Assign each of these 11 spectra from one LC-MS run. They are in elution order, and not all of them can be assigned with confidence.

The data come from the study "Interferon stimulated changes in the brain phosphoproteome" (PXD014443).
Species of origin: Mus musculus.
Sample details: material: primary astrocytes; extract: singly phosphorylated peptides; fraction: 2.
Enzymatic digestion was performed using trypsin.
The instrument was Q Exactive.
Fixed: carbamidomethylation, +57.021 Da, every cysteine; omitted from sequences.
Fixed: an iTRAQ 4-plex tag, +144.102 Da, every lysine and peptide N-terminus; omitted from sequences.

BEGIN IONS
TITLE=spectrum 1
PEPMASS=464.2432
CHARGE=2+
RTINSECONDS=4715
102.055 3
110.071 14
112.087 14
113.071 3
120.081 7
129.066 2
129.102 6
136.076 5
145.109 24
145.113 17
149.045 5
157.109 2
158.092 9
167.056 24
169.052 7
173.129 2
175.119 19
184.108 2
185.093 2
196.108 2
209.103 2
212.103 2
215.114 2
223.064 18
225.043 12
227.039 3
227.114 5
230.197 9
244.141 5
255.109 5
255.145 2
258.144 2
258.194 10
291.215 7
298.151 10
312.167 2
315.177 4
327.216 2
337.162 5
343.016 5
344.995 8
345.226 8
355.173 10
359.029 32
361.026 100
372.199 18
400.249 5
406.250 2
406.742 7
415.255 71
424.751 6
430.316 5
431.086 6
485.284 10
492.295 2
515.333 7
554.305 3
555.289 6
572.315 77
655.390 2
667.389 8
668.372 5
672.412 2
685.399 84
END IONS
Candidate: LSLGAS(ph)R [0.90]
Modified residues: phosphorylation on S6; Calculated monoisotopic mass: 926.4708 Da; Precursor error: +1.1 ppm
Peak labels:
* 175.119 = y1 +R
* 258.194 = b1 +L
* 345.226 = b2 +S
* 515.333 = b4 +LG
* 157.109 = y1-H2O
* 158.092 = y1-NH3
* 244.141 = y2-H3PO4
* 315.177 = y3-H3PO4
* 372.199 = y4-H3PO4
* 485.284 = y5-H3PO4
* 572.315 = y6-H3PO4
* 327.216 = b2-H2O
* 655.390 = b6-H3PO4
* 230.197 = a1
* 430.316 = a3
* 415.255 = parent-H3PO4^2
* 258.144 = internal SLG
* 112.087 = imm(R-NH3)
* 145.109 = tag ion

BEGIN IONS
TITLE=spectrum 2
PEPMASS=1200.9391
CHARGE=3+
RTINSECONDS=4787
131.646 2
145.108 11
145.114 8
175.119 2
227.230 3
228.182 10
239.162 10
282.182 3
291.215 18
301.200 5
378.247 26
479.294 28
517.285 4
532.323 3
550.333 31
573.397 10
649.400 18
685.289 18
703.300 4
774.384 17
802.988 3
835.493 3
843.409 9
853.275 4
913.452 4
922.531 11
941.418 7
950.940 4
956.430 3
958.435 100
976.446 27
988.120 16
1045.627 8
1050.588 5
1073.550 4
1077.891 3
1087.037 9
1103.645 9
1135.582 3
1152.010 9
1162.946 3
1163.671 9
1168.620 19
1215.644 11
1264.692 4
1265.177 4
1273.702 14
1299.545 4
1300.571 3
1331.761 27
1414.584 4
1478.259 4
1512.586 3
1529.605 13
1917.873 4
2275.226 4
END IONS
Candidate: not identified

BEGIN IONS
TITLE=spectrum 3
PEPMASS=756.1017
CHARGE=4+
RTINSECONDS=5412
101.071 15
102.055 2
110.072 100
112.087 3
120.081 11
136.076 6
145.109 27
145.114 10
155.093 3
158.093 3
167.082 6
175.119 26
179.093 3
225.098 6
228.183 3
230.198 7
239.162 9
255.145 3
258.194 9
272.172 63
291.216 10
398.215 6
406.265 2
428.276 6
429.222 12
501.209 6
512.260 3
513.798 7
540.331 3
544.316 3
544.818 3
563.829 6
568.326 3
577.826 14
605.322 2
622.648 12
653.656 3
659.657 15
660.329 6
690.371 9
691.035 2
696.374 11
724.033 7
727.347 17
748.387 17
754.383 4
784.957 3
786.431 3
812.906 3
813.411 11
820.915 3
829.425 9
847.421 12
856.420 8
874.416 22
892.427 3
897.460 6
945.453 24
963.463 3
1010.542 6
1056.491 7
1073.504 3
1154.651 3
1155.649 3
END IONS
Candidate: none found

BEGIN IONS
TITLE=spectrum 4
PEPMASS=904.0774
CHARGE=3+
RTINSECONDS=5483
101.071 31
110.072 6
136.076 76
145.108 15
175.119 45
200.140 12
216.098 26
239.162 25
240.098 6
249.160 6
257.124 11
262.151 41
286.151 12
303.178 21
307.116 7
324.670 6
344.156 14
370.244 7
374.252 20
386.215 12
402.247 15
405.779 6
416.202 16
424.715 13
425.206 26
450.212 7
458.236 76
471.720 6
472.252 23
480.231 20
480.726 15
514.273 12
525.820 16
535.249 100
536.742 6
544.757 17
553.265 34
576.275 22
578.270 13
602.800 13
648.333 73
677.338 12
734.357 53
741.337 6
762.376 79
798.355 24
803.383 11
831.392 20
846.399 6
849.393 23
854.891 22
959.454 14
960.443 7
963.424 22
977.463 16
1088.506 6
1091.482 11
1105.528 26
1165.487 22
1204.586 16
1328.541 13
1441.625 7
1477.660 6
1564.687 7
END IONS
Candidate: no reliable match

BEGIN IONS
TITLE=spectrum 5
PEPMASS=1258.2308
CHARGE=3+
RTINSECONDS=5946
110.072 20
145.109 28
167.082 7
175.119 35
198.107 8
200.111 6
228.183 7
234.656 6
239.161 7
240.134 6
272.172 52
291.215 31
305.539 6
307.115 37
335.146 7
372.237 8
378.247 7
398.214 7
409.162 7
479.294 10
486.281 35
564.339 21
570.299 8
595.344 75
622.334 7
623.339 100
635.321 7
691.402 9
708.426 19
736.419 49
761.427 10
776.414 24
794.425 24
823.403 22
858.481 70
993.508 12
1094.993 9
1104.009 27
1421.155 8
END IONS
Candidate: unassigned

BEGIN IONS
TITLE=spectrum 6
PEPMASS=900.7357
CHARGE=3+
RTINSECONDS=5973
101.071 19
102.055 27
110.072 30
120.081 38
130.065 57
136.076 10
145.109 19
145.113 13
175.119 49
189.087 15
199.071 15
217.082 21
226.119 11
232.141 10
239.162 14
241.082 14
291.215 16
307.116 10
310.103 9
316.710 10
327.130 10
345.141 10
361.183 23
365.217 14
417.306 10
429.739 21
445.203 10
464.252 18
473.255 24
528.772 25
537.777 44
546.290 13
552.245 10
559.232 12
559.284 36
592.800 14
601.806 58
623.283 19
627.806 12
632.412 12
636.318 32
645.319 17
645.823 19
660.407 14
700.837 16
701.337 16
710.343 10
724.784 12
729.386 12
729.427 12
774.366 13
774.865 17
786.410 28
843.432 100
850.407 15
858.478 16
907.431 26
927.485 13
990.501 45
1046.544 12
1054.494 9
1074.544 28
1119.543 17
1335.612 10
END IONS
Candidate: unassigned

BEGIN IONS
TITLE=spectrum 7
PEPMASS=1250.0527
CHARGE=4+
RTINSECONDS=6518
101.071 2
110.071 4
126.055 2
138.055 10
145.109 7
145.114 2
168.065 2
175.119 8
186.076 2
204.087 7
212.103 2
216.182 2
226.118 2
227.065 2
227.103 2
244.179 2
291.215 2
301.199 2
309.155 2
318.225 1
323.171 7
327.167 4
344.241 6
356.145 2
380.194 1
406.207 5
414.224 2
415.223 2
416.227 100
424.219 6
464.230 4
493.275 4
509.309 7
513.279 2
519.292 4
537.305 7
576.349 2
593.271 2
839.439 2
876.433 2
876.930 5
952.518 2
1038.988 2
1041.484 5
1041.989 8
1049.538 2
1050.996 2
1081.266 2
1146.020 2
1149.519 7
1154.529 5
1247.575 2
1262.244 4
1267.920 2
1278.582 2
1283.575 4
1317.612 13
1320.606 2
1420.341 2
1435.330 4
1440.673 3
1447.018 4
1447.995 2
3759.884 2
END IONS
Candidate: DFYRILFTCARPS(ph)IMSDDAESTSM(ox)FDM(ox)RCEEEAAVLPHSR [0.15]; or DFYRILFTCARPSIMS(ph)DDAESTSM(ox)FDM(ox)RCEEEAAVLPHSR [0.10]; or DFYRILFT(ph)CARPSIMSDDAESTSM(ox)FDM(ox)RCEEEAAVLPHSR [0.10]; or DFYRILFTCARPSIMSDDAESTSM(ox)FDM(ox)RCEEEAAVLPHS(ph)R [0.05]
Peak labels, taking the likeliest candidate:
* 175.119 = y1 +R
* 839.439 = b5
* 952.518 = b6 +L
* 1149.519 = b17^2
* 110.071 = imm(H)
* 145.109 = tag ion

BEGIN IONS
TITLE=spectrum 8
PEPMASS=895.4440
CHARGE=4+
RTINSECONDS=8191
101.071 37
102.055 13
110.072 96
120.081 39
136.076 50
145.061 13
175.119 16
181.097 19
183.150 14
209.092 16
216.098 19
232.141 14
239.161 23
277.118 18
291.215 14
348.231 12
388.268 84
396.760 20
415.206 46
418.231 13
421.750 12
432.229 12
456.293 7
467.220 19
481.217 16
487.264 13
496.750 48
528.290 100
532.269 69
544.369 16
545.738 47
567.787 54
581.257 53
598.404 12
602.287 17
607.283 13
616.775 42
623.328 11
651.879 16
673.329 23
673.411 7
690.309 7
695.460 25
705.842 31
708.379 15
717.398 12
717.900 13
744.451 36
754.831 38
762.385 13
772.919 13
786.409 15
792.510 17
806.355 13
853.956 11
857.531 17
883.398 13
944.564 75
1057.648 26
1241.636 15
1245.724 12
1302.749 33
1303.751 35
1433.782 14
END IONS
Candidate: unknown

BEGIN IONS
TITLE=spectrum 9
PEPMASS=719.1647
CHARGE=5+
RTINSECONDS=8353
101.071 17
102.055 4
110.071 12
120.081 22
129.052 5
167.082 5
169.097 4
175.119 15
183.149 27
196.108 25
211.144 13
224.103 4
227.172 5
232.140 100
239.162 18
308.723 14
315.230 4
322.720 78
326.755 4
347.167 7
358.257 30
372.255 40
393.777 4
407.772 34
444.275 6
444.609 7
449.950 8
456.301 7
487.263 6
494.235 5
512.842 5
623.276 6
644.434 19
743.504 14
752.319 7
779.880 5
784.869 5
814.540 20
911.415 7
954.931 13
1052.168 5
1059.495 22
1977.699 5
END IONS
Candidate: unassigned

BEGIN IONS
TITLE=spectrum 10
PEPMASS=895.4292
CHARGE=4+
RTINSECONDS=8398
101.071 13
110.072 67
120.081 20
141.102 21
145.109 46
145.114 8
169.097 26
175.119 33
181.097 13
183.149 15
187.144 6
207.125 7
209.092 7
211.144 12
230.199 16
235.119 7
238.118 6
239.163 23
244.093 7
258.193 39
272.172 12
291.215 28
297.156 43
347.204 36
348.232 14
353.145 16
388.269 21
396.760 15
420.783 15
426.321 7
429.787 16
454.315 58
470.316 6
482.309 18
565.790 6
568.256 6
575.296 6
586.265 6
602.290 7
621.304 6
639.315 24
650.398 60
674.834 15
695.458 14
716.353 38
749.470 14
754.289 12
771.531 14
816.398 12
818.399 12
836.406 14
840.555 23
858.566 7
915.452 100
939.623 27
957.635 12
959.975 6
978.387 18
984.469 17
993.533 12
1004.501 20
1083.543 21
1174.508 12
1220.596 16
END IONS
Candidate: unknown

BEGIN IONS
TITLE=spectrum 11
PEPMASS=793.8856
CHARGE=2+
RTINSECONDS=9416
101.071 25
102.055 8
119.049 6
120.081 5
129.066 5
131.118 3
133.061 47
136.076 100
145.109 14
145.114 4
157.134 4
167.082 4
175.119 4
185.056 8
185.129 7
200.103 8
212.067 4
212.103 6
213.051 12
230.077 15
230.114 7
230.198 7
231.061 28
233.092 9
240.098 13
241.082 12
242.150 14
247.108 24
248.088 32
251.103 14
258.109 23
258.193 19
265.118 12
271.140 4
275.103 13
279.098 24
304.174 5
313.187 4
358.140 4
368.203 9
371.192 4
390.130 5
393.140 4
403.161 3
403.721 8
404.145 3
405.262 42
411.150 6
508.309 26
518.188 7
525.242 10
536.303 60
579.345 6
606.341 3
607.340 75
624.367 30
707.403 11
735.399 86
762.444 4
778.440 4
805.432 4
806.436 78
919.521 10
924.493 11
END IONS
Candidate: unassigned